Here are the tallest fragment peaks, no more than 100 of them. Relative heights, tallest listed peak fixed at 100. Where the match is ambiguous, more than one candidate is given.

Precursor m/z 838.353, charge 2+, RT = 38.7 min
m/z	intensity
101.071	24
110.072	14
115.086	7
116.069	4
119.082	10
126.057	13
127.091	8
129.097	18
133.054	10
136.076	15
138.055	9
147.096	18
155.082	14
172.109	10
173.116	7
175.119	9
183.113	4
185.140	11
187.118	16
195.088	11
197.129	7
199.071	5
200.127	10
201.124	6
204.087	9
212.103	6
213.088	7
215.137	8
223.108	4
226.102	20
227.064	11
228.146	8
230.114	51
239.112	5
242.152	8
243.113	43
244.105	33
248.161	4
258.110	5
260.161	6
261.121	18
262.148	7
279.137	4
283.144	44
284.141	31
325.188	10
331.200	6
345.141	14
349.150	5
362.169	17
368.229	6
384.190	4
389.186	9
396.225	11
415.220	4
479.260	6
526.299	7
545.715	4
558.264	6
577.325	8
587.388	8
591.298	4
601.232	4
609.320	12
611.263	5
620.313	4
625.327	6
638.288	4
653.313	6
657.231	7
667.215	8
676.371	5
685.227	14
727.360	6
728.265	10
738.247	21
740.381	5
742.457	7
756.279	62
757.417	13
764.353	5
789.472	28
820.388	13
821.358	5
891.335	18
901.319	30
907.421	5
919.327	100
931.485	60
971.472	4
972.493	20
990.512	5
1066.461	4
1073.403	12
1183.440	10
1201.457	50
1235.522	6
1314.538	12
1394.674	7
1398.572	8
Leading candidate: EEC(cam)EHAYPGQITQN [80%] / anything else [20%]
Neutral mass: 1674.691 Da
Ion assignments:
b7: 919.327
b10: 1201.457
b7-H2O: 901.319
imm Q: 101.071
b6-H2O: 738.247
a7: 891.335
y2: 261.121
y3: 362.169
imm Y: 136.076
imm H: 110.072
b5: 685.227
y3-NH3: 345.141
b9: 1073.403
b11: 1314.538
int. PGQI: 396.225
b10-H2O: 1183.440
int. AYPG: 389.186
b5-H2O: 667.215
b12-NH3: 1398.572
a5: 657.231
b10++: 601.232

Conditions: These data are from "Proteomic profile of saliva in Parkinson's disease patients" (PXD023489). Sample organism: Homo sapiens. Experimental condition: material: saliva. The proteins had been digested by trypsin. These spectra were measured on Q Exactive.